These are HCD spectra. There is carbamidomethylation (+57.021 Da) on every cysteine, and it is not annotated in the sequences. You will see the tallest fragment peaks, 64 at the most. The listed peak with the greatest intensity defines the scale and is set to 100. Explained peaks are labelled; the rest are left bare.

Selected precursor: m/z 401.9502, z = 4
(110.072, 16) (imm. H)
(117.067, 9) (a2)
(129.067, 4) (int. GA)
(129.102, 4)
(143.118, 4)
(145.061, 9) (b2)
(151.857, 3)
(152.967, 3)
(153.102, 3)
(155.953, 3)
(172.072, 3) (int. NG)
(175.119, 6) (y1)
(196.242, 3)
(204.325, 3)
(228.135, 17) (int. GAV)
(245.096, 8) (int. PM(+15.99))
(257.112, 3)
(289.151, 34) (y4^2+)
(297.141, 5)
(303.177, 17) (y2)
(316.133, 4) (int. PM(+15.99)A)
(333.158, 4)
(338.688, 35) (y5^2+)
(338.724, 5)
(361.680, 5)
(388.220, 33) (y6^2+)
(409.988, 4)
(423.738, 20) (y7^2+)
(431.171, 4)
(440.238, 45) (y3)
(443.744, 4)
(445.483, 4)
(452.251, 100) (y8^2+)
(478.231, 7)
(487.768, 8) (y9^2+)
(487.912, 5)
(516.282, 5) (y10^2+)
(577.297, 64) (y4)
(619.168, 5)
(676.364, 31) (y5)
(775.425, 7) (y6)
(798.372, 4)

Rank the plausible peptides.
GSPM(+15.99)ANGAGAVVHHQR (confident, 99%)

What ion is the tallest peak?
mz=452.251; ion=y8^2+; description=the last 8 residues (GAVVHHQR), charge 2+

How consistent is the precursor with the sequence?
The error is +4.9 ppm, given a calculated m/z of 401.9482.

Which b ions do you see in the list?
b2.